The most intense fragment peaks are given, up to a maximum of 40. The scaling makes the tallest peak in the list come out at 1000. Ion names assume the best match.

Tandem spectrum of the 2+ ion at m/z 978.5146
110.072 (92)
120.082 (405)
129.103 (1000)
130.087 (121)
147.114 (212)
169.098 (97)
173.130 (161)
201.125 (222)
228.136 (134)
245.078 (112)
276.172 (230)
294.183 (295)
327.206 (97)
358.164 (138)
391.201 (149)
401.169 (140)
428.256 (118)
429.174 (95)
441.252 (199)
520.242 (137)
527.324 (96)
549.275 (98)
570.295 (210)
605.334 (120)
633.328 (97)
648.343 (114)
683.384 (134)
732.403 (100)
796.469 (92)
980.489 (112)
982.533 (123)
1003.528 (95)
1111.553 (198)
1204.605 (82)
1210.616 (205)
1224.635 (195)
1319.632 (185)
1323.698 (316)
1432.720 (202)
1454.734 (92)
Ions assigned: 147.114 = y1 +K, 294.183 = y2 +F, 441.252 = y3 +F, 570.295 = y4 +E, 683.384 = y5 +I, 796.469 = y6 +I, 982.533 = y8 +AD, 1224.635 = y10 +NQ, 1323.698 = y11 +V, 276.172 = b2 +FK, 391.201 = b3 +D, 520.242 = b4 +E, 633.328 = b5 +I, 732.403 = b6 +V, 129.103 = y1-H2O, 130.087 = y1-NH3, 605.334 = a5, 245.078 = internal-DE, 327.206 = internal-IVN, 358.164 = internal-DEI, 429.174 = internal-NQAD, 120.082 = F immonium
Plausible peptides: {"FKDEIVNQADIIEFFK": "confident"}
PTMs: none | Formula: C92H138N20O27 | Bond coverage: 12 of 15 | From protein: Medium-chain fatty acid-CoA ligase (FAA21, A0A1D8PJI7) | Residues: 626-641 | Species: Candida albicans | Measured neutral mass: 1955.015 Da

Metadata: Sample species: Candida albicans. Recorded for this sample: material: isolated mitochondria; extract: FASP trypsin digest. Enzymatic digestion was performed using trypsin. For these measurements the instrument was LTQ Orbitrap Elite and fragmentation was done by HCD.